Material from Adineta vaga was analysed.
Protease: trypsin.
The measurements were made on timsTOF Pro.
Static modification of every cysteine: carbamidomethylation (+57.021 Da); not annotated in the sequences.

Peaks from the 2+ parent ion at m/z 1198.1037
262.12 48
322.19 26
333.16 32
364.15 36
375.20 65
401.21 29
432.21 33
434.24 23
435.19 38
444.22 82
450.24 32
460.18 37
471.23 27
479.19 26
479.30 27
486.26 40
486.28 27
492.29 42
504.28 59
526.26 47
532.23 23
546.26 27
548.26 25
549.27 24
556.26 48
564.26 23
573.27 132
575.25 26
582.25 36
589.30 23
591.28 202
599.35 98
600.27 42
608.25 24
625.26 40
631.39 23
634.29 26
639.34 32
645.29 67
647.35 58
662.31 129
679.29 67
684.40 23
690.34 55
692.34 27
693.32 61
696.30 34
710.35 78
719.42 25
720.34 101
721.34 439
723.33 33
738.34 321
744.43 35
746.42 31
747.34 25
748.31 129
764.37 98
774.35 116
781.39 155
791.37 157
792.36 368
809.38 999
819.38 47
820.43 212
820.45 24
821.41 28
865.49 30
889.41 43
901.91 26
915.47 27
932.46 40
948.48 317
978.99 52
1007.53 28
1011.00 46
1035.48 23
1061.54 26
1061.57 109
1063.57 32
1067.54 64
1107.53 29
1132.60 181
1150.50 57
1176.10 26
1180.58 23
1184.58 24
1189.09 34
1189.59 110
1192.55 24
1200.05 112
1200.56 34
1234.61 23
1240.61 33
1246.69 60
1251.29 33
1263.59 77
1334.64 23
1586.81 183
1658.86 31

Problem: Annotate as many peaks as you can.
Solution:
492.29	y4
721.34	y6 +ND
820.43	y7 +V
948.48	y8 +Q
1061.57	y9 +I
1132.60	y10 +A
1586.81	y14
1011.00	y18++
1067.54	y19++ +L
262.12	b2 +FN
375.20	b3 +L
591.28	b5 +SE
738.34	b6 +F
809.38	b7 +A
1035.48	b9 +PE
1150.50	b10 +D
1263.59	b11 +I
1334.64	b12 +A
589.30	y5-H2O
444.22	b4-H2O
573.27	b5-H2O
720.34	b6-H2O
791.37	b7-H2O
792.36	b7-NH3
889.41	b8-NH3
710.35	a6
781.39	a7
1189.09	precursor-H2O++
1189.59	precursor-NH3++
364.15	internal-SEF
435.19	internal-SEFA
526.26	internal-PEDIA
639.34	internal-PEDIAI

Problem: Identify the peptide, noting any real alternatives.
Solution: {"FNLSEFAPEDIAIQVNDTMLK": "secure, 99%"}

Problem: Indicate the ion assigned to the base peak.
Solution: m/z 809.38 = b7; the first 7 residues (FNLSEFA), charge 1+.

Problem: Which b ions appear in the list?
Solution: b2, b3, b5, b6, b7, b9, b10, b11 and b12.

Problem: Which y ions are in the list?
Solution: y4, y6, y7, y8, y9, y10, y14, y18 and y19.

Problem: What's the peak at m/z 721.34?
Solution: Assignment for m/z 721.34: y6, i.e. the last 6 residues (NDTMLK), charge 1+.